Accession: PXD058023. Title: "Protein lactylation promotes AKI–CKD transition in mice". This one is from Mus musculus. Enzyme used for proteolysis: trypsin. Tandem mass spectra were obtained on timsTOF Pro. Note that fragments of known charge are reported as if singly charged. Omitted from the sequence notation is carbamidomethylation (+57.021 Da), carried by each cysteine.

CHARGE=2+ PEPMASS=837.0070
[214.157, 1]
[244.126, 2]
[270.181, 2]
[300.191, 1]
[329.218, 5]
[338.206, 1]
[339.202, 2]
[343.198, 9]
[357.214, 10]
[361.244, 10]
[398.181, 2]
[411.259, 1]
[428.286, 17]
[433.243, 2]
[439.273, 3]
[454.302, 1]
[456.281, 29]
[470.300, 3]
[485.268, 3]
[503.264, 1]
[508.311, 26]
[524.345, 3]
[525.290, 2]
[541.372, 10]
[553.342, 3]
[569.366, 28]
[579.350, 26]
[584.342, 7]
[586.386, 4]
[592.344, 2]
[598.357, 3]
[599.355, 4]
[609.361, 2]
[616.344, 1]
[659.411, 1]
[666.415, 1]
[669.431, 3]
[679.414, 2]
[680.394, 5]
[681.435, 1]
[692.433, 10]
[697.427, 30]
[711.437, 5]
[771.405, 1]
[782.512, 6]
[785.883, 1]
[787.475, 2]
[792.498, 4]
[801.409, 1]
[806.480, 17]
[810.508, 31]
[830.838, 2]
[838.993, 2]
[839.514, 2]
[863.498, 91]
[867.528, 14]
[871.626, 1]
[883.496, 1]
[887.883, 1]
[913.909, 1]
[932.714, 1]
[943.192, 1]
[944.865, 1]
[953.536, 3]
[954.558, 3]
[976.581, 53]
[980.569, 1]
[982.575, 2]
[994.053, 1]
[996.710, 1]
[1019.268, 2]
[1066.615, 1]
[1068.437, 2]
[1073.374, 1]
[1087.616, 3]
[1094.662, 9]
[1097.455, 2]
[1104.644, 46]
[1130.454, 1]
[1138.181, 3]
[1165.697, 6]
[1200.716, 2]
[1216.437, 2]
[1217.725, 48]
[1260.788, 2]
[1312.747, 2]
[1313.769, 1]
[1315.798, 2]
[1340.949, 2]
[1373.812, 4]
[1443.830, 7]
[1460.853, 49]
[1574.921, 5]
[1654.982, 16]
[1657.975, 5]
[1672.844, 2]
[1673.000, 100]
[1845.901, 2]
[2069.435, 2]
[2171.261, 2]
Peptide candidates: {"VISGVLQLGNIAFK(hib)K": "85%"}
Modifications: hydroxyisobutyrylation on K14
Calculated mass: 1671.9923 Da
Error: +4.2 ppm
Explained intensity: 83%
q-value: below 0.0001
Organism: Mus musculus
Residues whose order the peaks leave open: K14-K15
Peaks accounted for: int(GVL) (270.18) | b3 (300.19) | a4 (329.22) | b4-H2O (339.20) | b4 (357.21) | y2 (361.24) | a5 (428.29) | int(AFK(hib)) (433.24) | int(VLQL) (454.30) | b5 (456.28) | y3 (508.31) | a6 (541.37) | b6 (569.37) | y4 (579.35) | y10²⁺ (609.36) | a7 (669.43) | b7-H2O (679.41) | b7-NH3 (680.39) | y5 (692.43) | b7 (697.43) | a8 (782.51) | y14²⁺ (787.48) | b8-H2O (792.50) | y6 (806.48) | b8 (810.51) | y7 (863.50) | b9 (867.53) | y8 (976.58) | y9-NH3 (1087.62) | b11 (1094.66) | y9 (1104.64) | b12 (1165.70) | y10 (1217.73) | b13 (1312.75) | y12 (1373.81) | y13-NH3 (1443.83) | y13 (1460.85) | p (1673.00)